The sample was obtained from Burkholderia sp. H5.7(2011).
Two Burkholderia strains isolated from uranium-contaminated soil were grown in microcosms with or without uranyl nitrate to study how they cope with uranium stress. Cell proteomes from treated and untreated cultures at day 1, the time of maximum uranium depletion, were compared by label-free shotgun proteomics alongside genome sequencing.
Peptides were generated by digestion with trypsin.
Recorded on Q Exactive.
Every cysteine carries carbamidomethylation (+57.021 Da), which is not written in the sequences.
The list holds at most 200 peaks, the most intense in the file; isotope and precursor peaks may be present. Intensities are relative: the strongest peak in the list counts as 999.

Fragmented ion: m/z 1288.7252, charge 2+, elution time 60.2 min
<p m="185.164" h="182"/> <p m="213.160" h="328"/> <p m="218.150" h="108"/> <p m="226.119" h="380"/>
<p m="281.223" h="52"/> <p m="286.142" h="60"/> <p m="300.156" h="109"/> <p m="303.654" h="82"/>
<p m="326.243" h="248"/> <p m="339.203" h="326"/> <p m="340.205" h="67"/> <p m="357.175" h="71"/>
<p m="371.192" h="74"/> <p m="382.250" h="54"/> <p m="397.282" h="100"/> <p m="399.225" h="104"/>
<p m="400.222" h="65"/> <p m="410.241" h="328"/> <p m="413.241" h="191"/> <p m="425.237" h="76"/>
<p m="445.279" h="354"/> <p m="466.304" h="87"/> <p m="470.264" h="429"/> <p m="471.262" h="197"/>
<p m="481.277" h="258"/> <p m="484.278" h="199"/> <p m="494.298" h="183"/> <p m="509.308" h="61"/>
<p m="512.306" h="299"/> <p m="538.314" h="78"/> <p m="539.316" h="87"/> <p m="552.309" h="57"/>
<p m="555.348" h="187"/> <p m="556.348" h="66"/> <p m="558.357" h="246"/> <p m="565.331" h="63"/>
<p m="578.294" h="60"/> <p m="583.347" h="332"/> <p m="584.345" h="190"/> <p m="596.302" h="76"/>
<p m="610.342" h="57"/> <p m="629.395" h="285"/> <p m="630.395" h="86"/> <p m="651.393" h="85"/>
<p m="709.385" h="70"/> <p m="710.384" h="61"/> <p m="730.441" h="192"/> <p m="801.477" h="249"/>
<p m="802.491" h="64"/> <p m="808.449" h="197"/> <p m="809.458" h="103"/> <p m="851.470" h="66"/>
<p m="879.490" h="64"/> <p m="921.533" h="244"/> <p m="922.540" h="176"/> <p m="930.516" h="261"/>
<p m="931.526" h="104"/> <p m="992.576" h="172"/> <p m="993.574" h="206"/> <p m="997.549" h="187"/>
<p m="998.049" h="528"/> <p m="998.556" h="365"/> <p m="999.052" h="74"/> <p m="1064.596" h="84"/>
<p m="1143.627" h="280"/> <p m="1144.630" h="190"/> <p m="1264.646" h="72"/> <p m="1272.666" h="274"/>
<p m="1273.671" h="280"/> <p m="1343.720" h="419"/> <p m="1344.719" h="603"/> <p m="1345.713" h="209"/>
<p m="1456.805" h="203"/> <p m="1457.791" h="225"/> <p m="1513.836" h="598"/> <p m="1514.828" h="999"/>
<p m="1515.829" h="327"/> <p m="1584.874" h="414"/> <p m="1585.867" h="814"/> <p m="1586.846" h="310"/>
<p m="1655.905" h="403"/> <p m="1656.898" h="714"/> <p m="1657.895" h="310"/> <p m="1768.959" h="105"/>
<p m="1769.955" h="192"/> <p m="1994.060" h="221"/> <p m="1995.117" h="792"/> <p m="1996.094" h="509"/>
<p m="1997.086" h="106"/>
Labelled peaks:
* 185.164 = a2
* 213.160 = b2
* 218.150 = y2
* 226.119 = internal-PQ
* 300.156 = internal-LAD
* 326.243 = b3
* 339.203 = internal-PQL
* 340.205 = internal-PQL M+1
* 371.192 = internal-LADA
* 397.282 = b4
* 410.241 = internal-APQL
* 413.241 = internal-LLAD
* 445.279 = y4
* 481.277 = internal-PQLAA
* 494.298 = b5-H2O
* 512.306 = b5
* 555.348 = a6
* 556.348 = a6 M+1
* 558.357 = y5
* 565.331 = b6-H2O
* 583.347 = b6
* 584.345 = b6 M+1
* 629.395 = y6
* 630.395 = y6 M+1
* 730.441 = y7
* 801.477 = y8
* 808.449 = b8
* 809.458 = b8 M+1
* 921.533 = b9
* 922.540 = b9 M+1
* 930.516 = y9
* 931.526 = y9 M+1
* 992.576 = b10
* 993.574 = b10 M+1
* 997.549 = y20²⁺
* 1143.627 = y11
* 1144.630 = y11 M+1
* 1272.666 = y12
* 1273.671 = y12 M+1
* 1343.720 = y13
* 1344.719 = y13 M+1
* 1345.713 = y13 M+2
* 1456.805 = y14
* 1513.836 = y15
* 1514.828 = y15 M+1
* 1515.829 = y15 M+2
* 1584.874 = y16
* 1655.905 = y17
* 1656.898 = y17 M+1
* 1657.895 = y17 M+2
* 1768.959 = y18
* 1769.955 = y18 M+1
* 1994.060 = y20
Proposed peptides: {"VLLADAPQLAAGLAENVEATALNIAK": "99%"}
Precursor mass error: +5.3 ppm
Measured neutral mass: 2575.436 Da
Order taken from the database: V1-L2, P7-Q8, N16-V17, N23-I24, A25-K26